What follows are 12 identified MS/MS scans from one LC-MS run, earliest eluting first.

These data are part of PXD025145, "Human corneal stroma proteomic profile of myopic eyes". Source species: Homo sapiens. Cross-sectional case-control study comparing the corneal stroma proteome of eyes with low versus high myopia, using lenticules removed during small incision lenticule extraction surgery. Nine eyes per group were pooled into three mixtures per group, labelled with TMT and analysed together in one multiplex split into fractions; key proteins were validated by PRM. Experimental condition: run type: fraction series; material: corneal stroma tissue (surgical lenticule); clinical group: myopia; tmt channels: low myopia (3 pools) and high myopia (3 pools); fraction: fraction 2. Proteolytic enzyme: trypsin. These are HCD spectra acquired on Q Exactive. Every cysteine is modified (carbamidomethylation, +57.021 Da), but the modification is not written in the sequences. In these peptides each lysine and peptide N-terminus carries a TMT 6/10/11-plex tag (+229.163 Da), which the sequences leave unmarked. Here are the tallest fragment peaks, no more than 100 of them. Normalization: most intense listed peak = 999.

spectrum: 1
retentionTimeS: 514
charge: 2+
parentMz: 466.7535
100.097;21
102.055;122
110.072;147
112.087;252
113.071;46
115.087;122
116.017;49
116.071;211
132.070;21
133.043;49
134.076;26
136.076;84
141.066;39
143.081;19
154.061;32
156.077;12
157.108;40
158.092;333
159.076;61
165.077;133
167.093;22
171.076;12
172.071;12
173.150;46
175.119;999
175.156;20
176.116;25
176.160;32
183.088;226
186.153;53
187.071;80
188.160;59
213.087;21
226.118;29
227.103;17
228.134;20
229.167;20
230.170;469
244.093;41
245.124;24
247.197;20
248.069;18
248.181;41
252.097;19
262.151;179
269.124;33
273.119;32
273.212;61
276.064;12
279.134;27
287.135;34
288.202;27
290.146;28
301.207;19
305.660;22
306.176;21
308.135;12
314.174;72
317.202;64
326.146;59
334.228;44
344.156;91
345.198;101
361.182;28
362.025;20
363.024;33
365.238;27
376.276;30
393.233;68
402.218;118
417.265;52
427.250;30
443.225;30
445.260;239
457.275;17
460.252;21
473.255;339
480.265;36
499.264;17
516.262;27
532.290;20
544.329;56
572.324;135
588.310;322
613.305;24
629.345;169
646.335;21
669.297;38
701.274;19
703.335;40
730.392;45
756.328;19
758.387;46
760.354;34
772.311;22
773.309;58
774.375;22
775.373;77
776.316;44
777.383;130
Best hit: DGAVGER
Posterior probability: 98%
Calculated mass: 931.4926 Da
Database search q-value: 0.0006
Protein match: Collagen alpha-2(V) chain (COL5A2, P05997)
Residues: 1061-1067
Fragment annotation: 175.119 y1 | 230.170 intact tag | 473.255 b3 | 158.092 y1-NH3 | 588.310 y6 | 112.087 immonium R-NH3 | 445.260 a3 | 629.345 b5 | 572.324 b4 | 102.055 immonium E | 402.218 b2 | 345.198 b1 | 344.156 y3-NH3 | 187.071 int(GE) | 317.202 a1 | 159.076 int(GE-CO) | 544.329 a4 | 758.387 b6 | 730.392 a6 | 157.108 y1-H2O | 287.135 y2-NH3 | 443.225 y4-NH3 | 361.182 y3 | 460.252 y4 | 228.134 int(GAV)

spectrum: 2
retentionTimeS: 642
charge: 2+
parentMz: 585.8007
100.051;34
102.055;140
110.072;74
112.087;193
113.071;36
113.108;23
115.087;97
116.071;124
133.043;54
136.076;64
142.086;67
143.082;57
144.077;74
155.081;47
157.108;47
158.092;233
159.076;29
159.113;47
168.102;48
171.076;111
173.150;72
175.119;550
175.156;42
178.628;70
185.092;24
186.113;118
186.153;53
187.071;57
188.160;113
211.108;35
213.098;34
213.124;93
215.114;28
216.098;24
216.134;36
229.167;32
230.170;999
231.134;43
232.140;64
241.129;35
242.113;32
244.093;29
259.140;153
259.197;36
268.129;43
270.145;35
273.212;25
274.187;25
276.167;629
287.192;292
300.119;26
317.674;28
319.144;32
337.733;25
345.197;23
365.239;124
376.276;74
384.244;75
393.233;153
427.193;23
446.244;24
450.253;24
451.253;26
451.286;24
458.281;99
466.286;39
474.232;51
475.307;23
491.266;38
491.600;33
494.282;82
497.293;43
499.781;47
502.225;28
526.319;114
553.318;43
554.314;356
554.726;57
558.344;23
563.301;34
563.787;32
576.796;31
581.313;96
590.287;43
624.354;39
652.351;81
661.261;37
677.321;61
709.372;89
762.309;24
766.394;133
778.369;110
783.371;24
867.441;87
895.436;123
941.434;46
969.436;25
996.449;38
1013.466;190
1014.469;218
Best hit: YTSAGGETR
Posterior probability: 99%
Calculated mass: 1169.5880 Da
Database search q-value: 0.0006
Protein match: Tenascin-N (TNN, Q9UQP3)
Residues: 654-662
Fragment annotation: 230.170 intact tag | 276.167 y2 | 175.119 y1 | 158.092 y1-NH3 | 112.087 immonium R-NH3 | 259.140 y2-NH3 | 393.233 b1 | 102.055 immonium E | 766.394 b6 | 365.239 a1 | 895.436 b7 | 778.369 y8 | 581.313 b3 | 709.372 b5 | 867.441 a7 | 494.282 b2 | 652.351 b4 | 136.076 immonium Y | 677.321 y7 | 157.108 y1-H2O | 590.287 y6 | 553.318 a3 | 624.354 a4 | 466.286 a2 | 563.301 b3-H2O | 576.796 precursor-H2O 2+ | 244.093 int(GGE) | 502.225 y5-NH3 | 216.098 int(SAG)

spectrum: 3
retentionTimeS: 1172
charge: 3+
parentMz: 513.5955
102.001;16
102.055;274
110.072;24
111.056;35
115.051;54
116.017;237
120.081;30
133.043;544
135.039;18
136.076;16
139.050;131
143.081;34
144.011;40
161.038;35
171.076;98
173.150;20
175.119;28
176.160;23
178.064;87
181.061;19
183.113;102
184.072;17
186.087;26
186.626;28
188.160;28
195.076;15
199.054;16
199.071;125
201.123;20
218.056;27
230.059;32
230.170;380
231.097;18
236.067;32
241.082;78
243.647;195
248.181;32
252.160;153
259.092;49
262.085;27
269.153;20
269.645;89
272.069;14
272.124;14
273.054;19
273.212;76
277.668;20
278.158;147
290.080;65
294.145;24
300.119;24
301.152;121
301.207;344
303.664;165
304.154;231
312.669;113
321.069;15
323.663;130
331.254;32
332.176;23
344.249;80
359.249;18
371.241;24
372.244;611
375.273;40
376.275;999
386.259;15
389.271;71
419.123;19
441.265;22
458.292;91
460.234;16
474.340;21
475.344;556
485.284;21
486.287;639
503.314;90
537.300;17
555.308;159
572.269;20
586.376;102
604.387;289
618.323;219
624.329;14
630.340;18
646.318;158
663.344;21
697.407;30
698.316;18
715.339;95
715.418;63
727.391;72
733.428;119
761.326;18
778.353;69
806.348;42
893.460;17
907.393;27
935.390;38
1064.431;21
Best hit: AANCCEEVK
Posterior probability: 99%
Calculated mass: 1537.7634 Da
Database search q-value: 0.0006
Protein match: Angiopoietin-related protein 7 (ANGPTL7, O43827)
Residues: 42-50
Fragment annotation: 376.275 y1 | 486.287 b3 | 372.244 b2 | 475.344 y2 | 133.043 immonium C(cam) | 230.170 intact tag | 301.207 b1 | 604.387 y3 | 102.055 immonium E | 618.323 a4 | 646.318 b4 | 733.428 y4 | 586.376 y3-H2O | 458.292 a3 | 344.249 a2 | 241.082 int(EE-H2O) | 273.212 a1 | 778.353 a5 | 290.080 int(CE) | 715.418 y4-H2O | 259.092 int(EE) | 806.348 b5 | 935.390 b6 | 262.085 int(CE-CO) | 907.393 a6 | 186.087 int(AN) | 1064.431 b7 | 419.123 int(CEE) | 359.249 y1-NH3 | 231.097 int(EE-CO) | 893.460 y5 | 321.069 int(CC) | 272.069 int(CE-H2O)

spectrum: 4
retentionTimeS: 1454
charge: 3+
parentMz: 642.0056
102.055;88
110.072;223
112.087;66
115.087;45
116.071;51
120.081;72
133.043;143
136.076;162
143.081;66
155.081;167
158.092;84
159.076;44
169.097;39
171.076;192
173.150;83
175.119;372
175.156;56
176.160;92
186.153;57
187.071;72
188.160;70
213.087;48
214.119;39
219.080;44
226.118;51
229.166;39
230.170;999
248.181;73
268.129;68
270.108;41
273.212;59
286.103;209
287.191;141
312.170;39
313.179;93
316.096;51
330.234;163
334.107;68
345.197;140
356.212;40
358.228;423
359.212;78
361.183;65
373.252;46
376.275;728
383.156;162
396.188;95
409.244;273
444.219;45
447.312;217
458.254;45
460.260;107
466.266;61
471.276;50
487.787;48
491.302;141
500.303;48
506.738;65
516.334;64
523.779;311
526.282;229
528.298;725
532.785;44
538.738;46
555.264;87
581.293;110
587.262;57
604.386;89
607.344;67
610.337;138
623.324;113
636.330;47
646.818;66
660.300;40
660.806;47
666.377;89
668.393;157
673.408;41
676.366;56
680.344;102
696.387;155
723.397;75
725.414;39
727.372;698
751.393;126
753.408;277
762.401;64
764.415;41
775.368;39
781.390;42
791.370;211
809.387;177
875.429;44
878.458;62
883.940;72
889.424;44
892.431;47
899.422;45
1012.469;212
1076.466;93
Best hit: DKDNDNCLDK
Posterior probability: 99%
Calculated mass: 1922.9976 Da
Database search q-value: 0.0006
Protein match: Angiopoietin-related protein 7 (ANGPTL7, O43827)
Residues: 275-284
Fragment annotation: 230.170 intact tag | 376.275 y1 | 523.779 b5 2+ | 409.244 b3 2+ | 133.043 immonium C(cam) | 491.302 y2 | 345.197 b1 | 604.386 y3 | 878.458 y5 | 466.266 b4 2+ | 636.330 precursor-NH3 3+ | 764.415 y4

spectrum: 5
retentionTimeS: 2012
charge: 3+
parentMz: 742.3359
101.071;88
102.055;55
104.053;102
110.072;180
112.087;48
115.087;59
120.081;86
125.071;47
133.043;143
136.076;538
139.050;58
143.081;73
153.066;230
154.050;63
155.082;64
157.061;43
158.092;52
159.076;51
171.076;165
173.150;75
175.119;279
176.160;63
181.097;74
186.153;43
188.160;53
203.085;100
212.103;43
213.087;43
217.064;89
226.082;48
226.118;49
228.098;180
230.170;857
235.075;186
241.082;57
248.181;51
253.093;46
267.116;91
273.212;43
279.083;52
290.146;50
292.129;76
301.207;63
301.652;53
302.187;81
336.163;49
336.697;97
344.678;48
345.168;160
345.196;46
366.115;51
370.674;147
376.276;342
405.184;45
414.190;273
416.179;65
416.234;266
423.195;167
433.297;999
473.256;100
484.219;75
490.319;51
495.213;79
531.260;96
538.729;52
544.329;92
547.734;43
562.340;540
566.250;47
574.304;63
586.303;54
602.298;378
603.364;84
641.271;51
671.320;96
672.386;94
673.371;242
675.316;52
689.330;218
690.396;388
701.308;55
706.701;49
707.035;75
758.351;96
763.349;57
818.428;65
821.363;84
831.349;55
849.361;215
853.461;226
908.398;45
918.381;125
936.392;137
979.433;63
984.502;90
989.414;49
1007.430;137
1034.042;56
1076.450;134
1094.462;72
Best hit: ADGESCSASM[Oxidation]MYQEGK
Posterior probability: 90%
Runners-up: ADGESCSASMM[Oxidation]YQEGK (prob. 5%)
The doubt is over which residue is modified.
Calculated mass: 2223.9852 Da
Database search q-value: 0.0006
Protein match: Antithrombin-III (SERPINC1, P01008)
Residues: 274-289
Fragment annotation for the first candidate: 433.297 y2 | 230.170 intact tag | 562.340 y3 | 136.076 immonium Y | 690.396 y4 | 602.298 b4 | 376.276 y1 | 416.234 b2 | 673.371 y4-NH3 | 853.461 y5 | 689.330 b5 | 849.361 b6 | 235.075 int(SM[Oxidation]) | 133.043 immonium C(cam) | 936.392 b7 | 1007.430 b8 | 1076.450 b9-H2O | 918.381 b7-H2O | 104.053 immonium M | 473.256 b3 | 336.697 y4-H2O 2+ | 671.320 b5-H2O | 672.386 y4-H2O | 544.329 y3-H2O | 984.502 y6 | 217.064 int(SM[Oxidation]-H2O) | 101.071 immonium Q | 821.363 a6 | 292.129 int(YQ) | 1094.462 b9 | 301.207 b1 | 574.304 a4 | 979.433 a8 | 831.349 b6-H2O | 102.055 immonium E | 279.083 int(M[Oxidation]M) | 159.076 int(SA) | 366.115 int(SM[Oxidation]M) | 989.414 b8-H2O | 908.398 a7 | 273.212 a1

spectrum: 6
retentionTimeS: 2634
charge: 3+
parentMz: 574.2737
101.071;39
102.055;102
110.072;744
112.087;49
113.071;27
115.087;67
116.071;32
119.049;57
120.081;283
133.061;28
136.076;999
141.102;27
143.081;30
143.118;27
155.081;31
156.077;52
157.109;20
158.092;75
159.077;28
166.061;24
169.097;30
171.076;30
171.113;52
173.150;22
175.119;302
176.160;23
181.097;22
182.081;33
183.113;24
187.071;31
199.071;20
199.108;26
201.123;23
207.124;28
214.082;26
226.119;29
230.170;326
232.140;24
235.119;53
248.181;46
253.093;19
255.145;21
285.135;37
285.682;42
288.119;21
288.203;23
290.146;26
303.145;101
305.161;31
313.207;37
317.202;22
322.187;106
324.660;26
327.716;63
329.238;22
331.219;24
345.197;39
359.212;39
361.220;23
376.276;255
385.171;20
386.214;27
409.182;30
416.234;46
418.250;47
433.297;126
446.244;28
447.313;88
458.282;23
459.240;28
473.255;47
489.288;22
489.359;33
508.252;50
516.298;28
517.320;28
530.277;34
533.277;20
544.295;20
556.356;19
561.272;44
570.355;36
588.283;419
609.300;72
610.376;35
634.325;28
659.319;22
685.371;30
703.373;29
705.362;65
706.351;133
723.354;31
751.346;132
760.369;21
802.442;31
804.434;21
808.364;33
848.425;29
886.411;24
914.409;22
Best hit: ENDYYTPTGEFR
Posterior probability: 99%
Calculated mass: 1719.7943 Da
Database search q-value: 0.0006
Protein match: Dolichyl-diphosphooligosaccharide--protein glycosyltransferase subunit STT3A (STT3A, P46977)
Residues: 614-625
Fragment annotation: 136.076 immonium Y | 588.283 b3 | 230.170 intact tag | 175.119 y1 | 120.081 immonium F | 706.351 y6 | 751.346 b4 | 322.187 y2 | 102.055 immonium E | 158.092 y1-NH3 | 609.300 y5 | 508.252 y4 | 112.087 immonium R-NH3 | 473.255 b2 | 359.212 b1 | 723.354 a4 | 305.161 y2-NH3 | 226.119 y3 2+ | 331.219 a1 | 886.411 a5 | 914.409 b5 | 288.119 int(TGE) | 157.109 y1-H2O | 385.171 int(PTGE)

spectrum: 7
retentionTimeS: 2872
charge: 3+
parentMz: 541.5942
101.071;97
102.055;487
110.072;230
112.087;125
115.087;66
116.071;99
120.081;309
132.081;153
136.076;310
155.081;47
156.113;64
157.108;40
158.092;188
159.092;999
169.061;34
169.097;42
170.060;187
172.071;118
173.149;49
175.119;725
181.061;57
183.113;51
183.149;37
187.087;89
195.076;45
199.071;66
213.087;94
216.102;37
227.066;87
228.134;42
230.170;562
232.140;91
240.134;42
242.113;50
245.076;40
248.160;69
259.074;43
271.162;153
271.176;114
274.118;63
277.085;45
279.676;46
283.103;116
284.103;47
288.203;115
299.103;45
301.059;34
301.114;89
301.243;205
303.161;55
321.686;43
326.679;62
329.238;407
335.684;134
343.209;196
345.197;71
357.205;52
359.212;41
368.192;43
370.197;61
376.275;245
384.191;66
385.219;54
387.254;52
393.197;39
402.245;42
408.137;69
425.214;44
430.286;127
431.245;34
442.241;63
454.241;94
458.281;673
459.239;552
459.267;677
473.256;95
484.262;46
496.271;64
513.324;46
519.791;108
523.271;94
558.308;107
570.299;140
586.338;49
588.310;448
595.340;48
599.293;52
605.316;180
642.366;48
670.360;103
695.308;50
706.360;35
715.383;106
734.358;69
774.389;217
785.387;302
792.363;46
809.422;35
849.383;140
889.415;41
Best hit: VEM[Oxidation]EDWEGNLR
Posterior probability: 99%
Calculated mass: 1621.7609 Da
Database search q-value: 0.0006
Protein match: Angiopoietin-related protein 7 (ANGPTL7, O43827)
Residues: 221-231
Fragment annotation: 159.092 immonium W | 175.119 y1 | 459.267 y4 | 458.281 b2 | 230.170 intact tag | 102.055 immonium E | 588.310 y5 | 329.238 b1 | 785.387 b5-CH4SO | 774.389 y6 | 301.243 a1 | 158.092 y1-NH3 | 605.316 b3 | 849.383 b5 | 570.299 y5-H2O | 430.286 a2 | 112.087 immonium R-NH3 | 172.071 int(GN) | 283.103 int(EGN-H2O) | 288.203 y2 | 271.176 y2-NH3 | 670.360 b4-CH4SO | 301.114 int(EGN) | 227.066 int(ED-H2O) | 734.358 b4 | 442.241 y4-NH3 | 385.219 y3-NH3 | 277.085 int(EM[Oxidation]) | 259.074 int(EM[Oxidation]-H2O) | 228.134 int(NL) | 402.245 y3 | 889.415 y7 | 245.076 int(ED) | 157.108 y1-H2O | 706.360 a4

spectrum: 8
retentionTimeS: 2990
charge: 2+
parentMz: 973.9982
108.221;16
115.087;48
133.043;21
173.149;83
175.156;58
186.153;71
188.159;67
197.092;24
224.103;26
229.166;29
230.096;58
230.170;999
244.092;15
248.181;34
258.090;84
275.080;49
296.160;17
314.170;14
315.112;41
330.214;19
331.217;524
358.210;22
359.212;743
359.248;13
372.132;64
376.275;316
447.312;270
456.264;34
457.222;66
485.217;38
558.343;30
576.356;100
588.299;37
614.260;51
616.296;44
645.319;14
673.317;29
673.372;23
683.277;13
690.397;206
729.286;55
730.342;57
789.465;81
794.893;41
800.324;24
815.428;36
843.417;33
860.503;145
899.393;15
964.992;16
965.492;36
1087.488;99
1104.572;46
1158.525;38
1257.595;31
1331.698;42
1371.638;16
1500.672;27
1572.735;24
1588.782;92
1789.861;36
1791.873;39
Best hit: EPCGGLEDAVNEAK
Posterior probability: 99%
Calculated mass: 1945.9821 Da
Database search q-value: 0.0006
Protein match: Collagen alpha-1(VI) chain (COL6A1, P12109)
Residues: 167-180
Fragment annotation: 230.170 intact tag | 359.212 b1 | 331.217 a1 | 376.275 y1 | 447.312 y2 | 690.397 y4 | 860.503 y6 | 576.356 y3 | 1087.488 b8 | 1588.782 y13 | 258.090 int(PC) | 789.465 y5 | 372.132 int(PCGG) | 230.096 int(PC-CO) | 730.342 b5 | 614.260 int(PCGGLE) | 275.080 int(CGG) | 1104.572 y8 | 616.296 b3 | 1331.698 y11 | 315.112 int(PCG) | 794.893 y13 2+ | 485.217 int(PCGGL) | 1158.525 b9 | 588.299 a3 | 965.492 precursor-NH3 2+ | 815.428 a6 | 456.264 b2 | 843.417 b6 | 1257.595 b10 | 558.343 y3-H2O | 673.317 b4 | 1500.672 b12 | 673.372 y4-NH3 | 133.043 immonium C(cam) | 964.992 precursor-H2O 2+ | 1371.638 b11 | 244.092 int(NE) | 645.319 a4 | 359.248 y1-NH3

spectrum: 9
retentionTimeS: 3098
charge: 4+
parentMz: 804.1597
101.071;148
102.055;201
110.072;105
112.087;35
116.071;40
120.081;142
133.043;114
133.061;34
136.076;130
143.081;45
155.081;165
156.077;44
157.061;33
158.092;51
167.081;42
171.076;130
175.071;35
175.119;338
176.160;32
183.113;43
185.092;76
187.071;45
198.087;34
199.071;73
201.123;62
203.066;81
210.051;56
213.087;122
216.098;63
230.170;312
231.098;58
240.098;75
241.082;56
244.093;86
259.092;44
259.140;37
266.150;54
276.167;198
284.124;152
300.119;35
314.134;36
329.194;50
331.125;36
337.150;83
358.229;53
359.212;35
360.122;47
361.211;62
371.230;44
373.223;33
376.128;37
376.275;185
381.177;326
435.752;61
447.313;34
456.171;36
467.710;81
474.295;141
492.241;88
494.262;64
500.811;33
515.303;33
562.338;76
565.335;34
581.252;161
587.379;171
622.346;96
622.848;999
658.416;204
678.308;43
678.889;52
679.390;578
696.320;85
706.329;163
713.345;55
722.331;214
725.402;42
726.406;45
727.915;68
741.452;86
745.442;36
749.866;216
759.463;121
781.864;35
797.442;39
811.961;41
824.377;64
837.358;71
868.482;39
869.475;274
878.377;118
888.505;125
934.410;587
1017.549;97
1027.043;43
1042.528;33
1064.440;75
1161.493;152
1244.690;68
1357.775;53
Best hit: EGVQKEDIPPADLSDQVPDTESETR
Posterior probability: 99%
Calculated mass: 3212.6090 Da
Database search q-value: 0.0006
Protein match: Complement C3 (C3, P01024)
Residues: 955-979
Fragment annotation: 622.848 b7 2+ | 934.410 y8 | 679.390 b8 2+ | 175.119 y1 | 381.177 int(PPAD) | 230.170 intact tag | 869.475 b12 2+ | 722.331 y6 | 102.055 immonium E | 276.167 y2 | 284.124 int(PAD) | 101.071 immonium Q | 492.241 y4 | 467.710 y8 2+ | 837.358 y7 | 727.915 b9 2+ | 1244.690 b7 | 494.262 int(PPADL) | 266.150 int(PPA) | 1357.775 b8 | 158.092 y1-NH3 | 1027.043 b15 2+ | 811.961 b11 2+ | 259.140 y2-NH3 | 314.134 int(PDT) | 331.125 int(SDQ) | 112.087 immonium R-NH3 | 359.212 b1 | 565.335 b6 2+ | 500.811 b5 2+ | 515.303 b3

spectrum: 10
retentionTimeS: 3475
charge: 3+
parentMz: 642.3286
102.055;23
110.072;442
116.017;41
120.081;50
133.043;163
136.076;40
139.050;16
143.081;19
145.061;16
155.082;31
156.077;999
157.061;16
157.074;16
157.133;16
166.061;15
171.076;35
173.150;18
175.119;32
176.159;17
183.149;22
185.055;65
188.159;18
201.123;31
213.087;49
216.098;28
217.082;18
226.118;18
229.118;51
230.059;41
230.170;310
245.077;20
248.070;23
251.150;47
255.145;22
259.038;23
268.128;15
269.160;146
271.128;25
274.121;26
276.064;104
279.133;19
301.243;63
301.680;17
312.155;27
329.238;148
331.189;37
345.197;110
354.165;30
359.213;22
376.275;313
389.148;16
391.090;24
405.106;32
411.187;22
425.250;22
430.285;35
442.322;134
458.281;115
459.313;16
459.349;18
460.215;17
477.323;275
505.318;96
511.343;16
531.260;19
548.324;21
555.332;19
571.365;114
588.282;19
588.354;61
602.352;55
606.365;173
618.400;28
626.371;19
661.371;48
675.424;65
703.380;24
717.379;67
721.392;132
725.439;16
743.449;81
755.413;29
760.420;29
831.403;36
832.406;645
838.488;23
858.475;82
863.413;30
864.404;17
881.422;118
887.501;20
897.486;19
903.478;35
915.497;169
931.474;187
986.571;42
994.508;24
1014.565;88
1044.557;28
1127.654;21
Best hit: VLCDDVICDETK
Posterior probability: 99%
Calculated mass: 1923.9687 Da
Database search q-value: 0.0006
Protein match: Collagen alpha-1(I) chain (COL1A1, P02452)
Residues: 68-79
Fragment annotation: 832.406 b5 | 376.275 y1 | 230.170 intact tag | 477.323 y2 | 931.474 b6 | 606.365 y3 | 133.043 immonium C(cam) | 329.238 b1 | 442.322 b2 | 721.392 y4 | 881.422 y5 | 717.379 b4 | 301.243 a1 | 588.354 y3-H2O | 602.352 b3 | 903.478 a6 | 405.106 int(CDE) | 863.413 y5-H2O | 1044.557 b7 | 391.090 int(CDD) | 994.508 y6 | 703.380 y4-H2O | 102.055 immonium E | 389.148 int(LCD) | 459.313 y2-H2O

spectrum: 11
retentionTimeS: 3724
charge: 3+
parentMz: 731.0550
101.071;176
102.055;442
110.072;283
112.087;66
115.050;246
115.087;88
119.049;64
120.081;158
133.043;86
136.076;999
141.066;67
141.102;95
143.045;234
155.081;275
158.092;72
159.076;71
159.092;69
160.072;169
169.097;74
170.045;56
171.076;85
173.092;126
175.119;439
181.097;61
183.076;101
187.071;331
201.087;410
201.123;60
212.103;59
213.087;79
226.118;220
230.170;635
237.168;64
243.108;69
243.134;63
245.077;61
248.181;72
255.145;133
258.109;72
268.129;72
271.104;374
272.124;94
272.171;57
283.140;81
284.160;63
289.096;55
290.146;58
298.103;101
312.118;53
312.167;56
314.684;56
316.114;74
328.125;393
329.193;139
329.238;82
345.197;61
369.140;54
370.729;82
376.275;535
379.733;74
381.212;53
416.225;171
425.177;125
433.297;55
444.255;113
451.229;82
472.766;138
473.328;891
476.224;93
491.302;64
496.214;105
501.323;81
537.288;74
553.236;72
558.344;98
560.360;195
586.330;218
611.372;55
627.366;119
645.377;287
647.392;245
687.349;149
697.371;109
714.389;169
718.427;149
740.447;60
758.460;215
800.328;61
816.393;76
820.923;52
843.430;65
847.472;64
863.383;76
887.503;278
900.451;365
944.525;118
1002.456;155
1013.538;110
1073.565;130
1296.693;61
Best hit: ASLGSLEGEAEAEASSPK
Posterior probability: 99%
Calculated mass: 2190.1422 Da
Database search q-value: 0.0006
Protein match: Neuroblast differentiation-associated protein AHNAK (AHNAK, Q09666)
Residues: 5748-5765
Fragment annotation: 473.328 y2 | 230.170 intact tag | 376.275 y1 | 102.055 immonium E | 645.377 b5 | 887.503 b7 | 647.392 y4 | 758.460 b6 | 560.360 y3 | 718.427 y5 | 1073.565 b9 | 627.366 b5-H2O | 944.525 b8 | 298.103 int(EGE-H2O) | 558.344 b4 | 272.124 int(AEA) | 501.323 b3 | 316.114 int(EGE) | 258.109 int(GEA) | 847.472 y6 | 237.168 y2 2+ | 740.447 b6-H2O | 272.171 y3-NH3 2+

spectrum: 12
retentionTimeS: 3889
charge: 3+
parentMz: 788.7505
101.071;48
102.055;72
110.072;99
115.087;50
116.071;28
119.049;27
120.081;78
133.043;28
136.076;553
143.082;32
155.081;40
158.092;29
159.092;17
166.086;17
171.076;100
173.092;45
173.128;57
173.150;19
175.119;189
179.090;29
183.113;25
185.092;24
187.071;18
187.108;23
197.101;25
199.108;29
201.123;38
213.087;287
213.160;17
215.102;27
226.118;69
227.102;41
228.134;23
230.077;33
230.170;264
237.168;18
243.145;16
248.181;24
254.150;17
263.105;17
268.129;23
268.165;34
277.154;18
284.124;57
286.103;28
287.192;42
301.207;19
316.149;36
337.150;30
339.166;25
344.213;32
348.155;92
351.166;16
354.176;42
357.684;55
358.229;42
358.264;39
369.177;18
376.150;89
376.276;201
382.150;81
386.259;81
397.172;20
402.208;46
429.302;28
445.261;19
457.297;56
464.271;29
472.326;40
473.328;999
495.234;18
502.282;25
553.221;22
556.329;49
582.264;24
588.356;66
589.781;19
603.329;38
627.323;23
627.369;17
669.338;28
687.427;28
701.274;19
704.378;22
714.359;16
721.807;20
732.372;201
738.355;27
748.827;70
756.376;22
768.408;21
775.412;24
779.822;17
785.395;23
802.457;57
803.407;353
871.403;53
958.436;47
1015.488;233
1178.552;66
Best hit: NTGTEAPDYLATVDVDPK
Posterior probability: 99%
Calculated mass: 2363.2262 Da
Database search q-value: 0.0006
Protein match: Methanethiol oxidase (SELENBP1, Q13228)
Residues: 35-52
Fragment annotation: 473.328 y2 | 136.076 immonium Y | 803.407 b6 | 213.087 int(PD) | 230.170 intact tag | 1015.488 b8 | 732.372 b5 | 376.276 y1 | 376.150 int(PDY) | 102.055 immonium E | 588.356 y3 | 1178.552 b9 | 173.128 int(TV-CO) | 284.124 int(APD) | 802.457 y5 | 173.092 int(AT) | 155.081 int(AT-H2O) | 358.264 y1-H2O | 603.329 b4 | 201.123 int(TV) | 316.149 int(TVD) | 344.213 b1 | 687.427 y4 | 215.102 int(VD) | 502.282 b3 | 183.113 int(TV-H2O) | 185.092 int(PD-CO) | 775.412 a6 | 785.395 b6-H2O | 187.108 int(VD-CO) | 704.378 a5 | 445.261 b2 | 237.168 y2 2+ | 277.154 int(YL) | 714.359 b5-H2O